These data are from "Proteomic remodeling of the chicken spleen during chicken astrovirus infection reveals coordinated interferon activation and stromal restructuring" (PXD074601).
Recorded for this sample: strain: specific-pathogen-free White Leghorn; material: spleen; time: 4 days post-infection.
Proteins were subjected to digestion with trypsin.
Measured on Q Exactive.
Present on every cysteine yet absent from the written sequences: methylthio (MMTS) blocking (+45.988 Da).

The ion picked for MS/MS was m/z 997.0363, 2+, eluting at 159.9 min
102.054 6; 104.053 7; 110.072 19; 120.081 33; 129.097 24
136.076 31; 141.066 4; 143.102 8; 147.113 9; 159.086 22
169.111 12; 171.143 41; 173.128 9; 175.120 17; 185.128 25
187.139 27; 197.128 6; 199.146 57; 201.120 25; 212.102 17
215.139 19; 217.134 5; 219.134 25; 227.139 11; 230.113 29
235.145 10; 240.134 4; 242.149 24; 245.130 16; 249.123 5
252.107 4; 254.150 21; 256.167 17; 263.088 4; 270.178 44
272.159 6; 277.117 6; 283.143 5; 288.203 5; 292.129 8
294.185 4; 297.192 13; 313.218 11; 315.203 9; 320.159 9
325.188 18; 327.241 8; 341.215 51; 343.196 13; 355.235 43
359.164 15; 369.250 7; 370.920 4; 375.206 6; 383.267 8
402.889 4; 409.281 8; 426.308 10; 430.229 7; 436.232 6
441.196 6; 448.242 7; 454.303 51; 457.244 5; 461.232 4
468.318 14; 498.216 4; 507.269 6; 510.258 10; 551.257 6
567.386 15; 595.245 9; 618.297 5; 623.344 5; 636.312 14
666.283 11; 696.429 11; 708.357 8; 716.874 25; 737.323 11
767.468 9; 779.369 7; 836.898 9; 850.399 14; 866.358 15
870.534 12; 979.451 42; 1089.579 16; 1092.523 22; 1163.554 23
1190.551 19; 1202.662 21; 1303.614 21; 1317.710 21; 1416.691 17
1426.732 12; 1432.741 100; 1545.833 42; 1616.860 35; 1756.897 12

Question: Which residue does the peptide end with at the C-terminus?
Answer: S, serine.

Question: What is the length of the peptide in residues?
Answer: Its length is 20 residues.

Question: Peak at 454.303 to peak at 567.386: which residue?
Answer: The gap is 113.083, which matches leucine or isoleucine (L/I), residue mass 113.084.

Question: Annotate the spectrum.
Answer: 102.054 imm E, 110.072 imm H, 199.146 b2, 201.120 y2-H2O, 212.102 int AGT-H2O, 219.134 y2, 230.113 int AGT, 242.149 int VAA, 254.150 int GTL-H2O, 256.167 int AAL, 270.178 b3, 272.159 int GTL, 341.215 b4, 343.196 int IAGT, 355.235 int VAAL, 369.250 int AALI, 426.308 a5, 430.229 y5-H2O, 436.232 int ANHI, 448.242 y5, 454.303 b5, 567.386 b6, 696.429 b7, 708.357 b14-NH3++, 716.874 b14++, 767.468 b8, 1317.710 b13, 1432.741 b14, 1545.833 b15, 1616.860 b16, 1756.897 b18-H2O

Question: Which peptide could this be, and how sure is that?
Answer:
#1 VVAALIEAANHIDDIAGTLS (confidence 99%)

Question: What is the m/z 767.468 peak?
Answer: Ion: b8. m/z: 767.468. Corresponds to the first 8 residues (VVAALIEA), charge 1+.

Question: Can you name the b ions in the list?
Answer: b2, b3, b4, b5, b6, b7, b8, b13, b14, b15 and b16.

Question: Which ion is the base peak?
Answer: Peak at m/z 1432.741, assigned b14: the first 14 residues (VVAALIEAANHIDD), charge 1+.